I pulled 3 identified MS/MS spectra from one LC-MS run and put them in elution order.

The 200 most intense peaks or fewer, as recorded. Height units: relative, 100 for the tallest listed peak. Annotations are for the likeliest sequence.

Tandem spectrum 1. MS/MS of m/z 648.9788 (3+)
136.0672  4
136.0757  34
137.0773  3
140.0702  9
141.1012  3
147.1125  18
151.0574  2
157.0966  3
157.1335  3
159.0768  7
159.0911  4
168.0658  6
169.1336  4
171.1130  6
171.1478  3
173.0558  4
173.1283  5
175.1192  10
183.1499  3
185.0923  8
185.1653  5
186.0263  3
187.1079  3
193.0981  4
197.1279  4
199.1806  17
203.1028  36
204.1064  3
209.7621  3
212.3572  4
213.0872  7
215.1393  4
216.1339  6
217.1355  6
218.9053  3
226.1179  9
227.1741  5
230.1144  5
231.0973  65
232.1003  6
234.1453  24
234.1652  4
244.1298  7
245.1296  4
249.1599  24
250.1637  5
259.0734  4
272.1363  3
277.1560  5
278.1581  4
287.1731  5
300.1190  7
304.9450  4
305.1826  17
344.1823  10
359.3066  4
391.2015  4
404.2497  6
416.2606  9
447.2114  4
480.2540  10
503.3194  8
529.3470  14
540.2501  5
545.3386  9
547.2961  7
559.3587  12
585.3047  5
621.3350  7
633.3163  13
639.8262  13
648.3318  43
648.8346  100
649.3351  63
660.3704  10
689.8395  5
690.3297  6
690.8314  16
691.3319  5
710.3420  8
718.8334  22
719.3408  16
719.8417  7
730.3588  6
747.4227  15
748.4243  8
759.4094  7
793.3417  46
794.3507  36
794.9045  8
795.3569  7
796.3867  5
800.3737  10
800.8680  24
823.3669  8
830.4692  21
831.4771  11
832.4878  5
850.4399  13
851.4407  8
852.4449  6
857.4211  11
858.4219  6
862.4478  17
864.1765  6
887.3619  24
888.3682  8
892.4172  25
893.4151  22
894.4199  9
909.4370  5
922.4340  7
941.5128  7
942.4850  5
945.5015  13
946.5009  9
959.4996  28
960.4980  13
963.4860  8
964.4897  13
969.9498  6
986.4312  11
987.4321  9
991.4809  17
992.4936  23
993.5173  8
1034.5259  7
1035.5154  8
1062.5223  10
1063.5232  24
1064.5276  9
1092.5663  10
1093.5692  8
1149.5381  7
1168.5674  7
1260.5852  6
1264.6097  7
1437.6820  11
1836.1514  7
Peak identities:
ion	m/z
b2+	159.0768
y1+	175.1192
y4+	416.2606
y9++	480.2540
y5+	529.3470
y11-H2O++	585.3047
y7+	747.4227
y7+ M+1	748.4243
y8+	862.4478
b8+	887.3619
b8+ M+1	888.3682
b9-CH4SO+	922.4340
y9+	959.4996
y9+ M+1	960.4980
b9+	986.4312
b9+ M+1	987.4321
Top candidate: SASM[Oxidation]HDLEVPDSMLAVAR
ID confidence: 99%
Could also be: none
Probably co-isolated: RMGWFDVVASK (2+, m/z 648.33): y1+ 147.1125, y2+ 234.1453, y3+ 305.1826, y4+ 404.2497, y5+ 503.3194, b6+ 793.3417, b7+ 892.4172, b8+ 991.4809, b9+ 1062.5223

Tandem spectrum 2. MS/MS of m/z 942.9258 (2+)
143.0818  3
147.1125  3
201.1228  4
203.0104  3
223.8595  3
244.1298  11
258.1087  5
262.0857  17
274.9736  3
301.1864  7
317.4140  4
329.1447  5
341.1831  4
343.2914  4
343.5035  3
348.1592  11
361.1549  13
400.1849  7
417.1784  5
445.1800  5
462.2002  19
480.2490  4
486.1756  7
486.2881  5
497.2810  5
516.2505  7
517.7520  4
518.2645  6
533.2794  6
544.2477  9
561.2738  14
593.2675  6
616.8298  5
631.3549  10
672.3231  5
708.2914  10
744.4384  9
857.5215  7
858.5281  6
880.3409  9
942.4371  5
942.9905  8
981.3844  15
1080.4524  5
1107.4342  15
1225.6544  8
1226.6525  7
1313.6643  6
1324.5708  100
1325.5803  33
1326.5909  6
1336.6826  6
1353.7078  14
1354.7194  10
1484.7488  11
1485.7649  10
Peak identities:
ion	m/z
y1+	147.1125
b2+	201.1228
int M[Oxidation]N	262.0857
b3+	348.1592
int M[Oxidation]NV	361.1549
b4-NH3+	445.1800
b4+	462.2002
a5+	533.2794
b5-NH3+	544.2477
b5+	561.2738
y5+	593.2675
y6+	708.2914
y8+	880.3409
y9+	981.3844
y10+	1080.4524
y12+	1324.5708
y12+ M+1	1325.5803
y12+ M+2	1326.5909
Top candidate: SLM[Oxidation]NVPFVTGDDEMDAK
ID confidence: 99%
Could also be: none

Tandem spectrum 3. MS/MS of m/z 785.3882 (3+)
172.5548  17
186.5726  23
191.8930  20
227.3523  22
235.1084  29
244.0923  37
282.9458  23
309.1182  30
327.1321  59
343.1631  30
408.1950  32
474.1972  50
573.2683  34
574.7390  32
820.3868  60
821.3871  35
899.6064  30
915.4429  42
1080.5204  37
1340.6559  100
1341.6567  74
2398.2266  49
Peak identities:
ion	m/z
int SF	235.1084
int NE	244.0923
b3-H2O+	309.1182
b3+	327.1321
int VNE	343.1631
int PYF	408.1950
b4+	474.1972
b5+	573.2683
y7+	820.3868
y7+ M+1	821.3871
y11+	1340.6559
y11+ M+1	1341.6567
Top candidate: [Gln->pyro-Glu]-QQSFVVNEVPYFIDWIDGSK
ID confidence: 90%
Could also be: none

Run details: Species in the dataset: Anaerostipes caccae and Pseudoramibacter alactolyticus. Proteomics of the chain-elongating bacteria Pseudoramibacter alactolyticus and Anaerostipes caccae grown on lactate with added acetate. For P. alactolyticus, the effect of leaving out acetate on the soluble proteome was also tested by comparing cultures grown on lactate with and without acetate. Sample details: material: cells; time: mid-exponential phase. The digesting enzyme was trypsin. Acquisition: HCD on Q Exactive.